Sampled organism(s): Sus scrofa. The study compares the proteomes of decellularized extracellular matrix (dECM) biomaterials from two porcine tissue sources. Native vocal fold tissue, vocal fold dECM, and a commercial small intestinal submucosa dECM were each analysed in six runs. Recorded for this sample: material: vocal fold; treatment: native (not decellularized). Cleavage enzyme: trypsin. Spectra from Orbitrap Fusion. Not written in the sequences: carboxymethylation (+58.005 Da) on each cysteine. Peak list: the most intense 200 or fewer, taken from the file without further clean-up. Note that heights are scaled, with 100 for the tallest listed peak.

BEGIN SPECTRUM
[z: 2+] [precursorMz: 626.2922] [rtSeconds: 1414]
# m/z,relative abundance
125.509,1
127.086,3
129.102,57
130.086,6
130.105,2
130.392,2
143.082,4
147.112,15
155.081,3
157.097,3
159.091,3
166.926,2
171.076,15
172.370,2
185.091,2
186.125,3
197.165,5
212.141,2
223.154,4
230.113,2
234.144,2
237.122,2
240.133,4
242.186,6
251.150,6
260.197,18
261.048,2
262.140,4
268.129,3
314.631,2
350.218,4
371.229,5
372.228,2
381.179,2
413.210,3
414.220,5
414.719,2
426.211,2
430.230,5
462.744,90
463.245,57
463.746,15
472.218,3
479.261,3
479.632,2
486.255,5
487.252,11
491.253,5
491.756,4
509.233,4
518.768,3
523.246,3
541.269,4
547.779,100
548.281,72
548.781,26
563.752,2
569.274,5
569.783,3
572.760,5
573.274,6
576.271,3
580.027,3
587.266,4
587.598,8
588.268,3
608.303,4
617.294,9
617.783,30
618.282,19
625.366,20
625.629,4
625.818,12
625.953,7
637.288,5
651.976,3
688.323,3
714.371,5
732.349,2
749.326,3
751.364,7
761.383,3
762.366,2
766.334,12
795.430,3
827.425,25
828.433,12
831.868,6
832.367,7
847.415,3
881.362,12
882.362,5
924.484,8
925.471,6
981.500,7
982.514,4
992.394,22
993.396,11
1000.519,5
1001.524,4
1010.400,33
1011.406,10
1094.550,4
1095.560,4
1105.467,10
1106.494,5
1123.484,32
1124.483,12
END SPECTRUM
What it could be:
1) KLEDECSELK	high
Error: -0.1 ppm
Explained intensity: 31%
Bonds covered: 7 of 9
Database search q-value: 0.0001
Ions assigned:
129.102: y1-H2O+
130.086: y1-NH3+
130.105: y1-H2O+ isotope
147.112: y1+
242.186: b2+
260.197: y2+
371.229: b3+
486.255: b4+
617.294: precursor-H2O++
617.783: precursor-NH3++
618.282: precursor-NH3++ isotope
637.288: y5+
766.334: y6+
881.362: y7+
882.362: y7+ isotope
992.394: b8+
993.396: b8+ isotope
1010.400: y8+
1011.406: y8+ isotope
1105.467: b9+
1123.484: y9+
1124.483: y9+ isotope